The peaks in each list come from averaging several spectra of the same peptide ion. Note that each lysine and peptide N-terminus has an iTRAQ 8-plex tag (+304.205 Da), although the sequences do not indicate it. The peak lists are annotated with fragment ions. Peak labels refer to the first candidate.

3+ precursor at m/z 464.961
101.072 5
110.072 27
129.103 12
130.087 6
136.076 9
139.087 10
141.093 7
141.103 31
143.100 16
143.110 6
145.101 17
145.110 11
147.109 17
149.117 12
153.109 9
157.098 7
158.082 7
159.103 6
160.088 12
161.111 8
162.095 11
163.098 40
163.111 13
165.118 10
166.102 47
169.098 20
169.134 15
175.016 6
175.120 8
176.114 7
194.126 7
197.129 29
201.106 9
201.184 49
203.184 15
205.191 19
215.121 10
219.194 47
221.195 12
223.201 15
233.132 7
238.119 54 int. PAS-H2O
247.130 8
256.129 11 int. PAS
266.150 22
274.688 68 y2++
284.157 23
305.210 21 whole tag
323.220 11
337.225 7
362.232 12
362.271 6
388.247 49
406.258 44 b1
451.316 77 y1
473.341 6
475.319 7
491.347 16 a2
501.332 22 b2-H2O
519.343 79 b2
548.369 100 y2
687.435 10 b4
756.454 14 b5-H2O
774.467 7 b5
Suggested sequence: TLPASAPK
Estimated confidence: near certain
Elemental formula: C49[13C]14H109N15[15N]2O17
Theoretical neutral mass: 1391.8598 Da
Source protein: Dimethyl sulfoxide reductase DmsA (dmsA, P18775)
Order not fixed by the main ion series: P3-A4

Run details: Sample origin: Escherichia coli. The fragments were produced by HCD.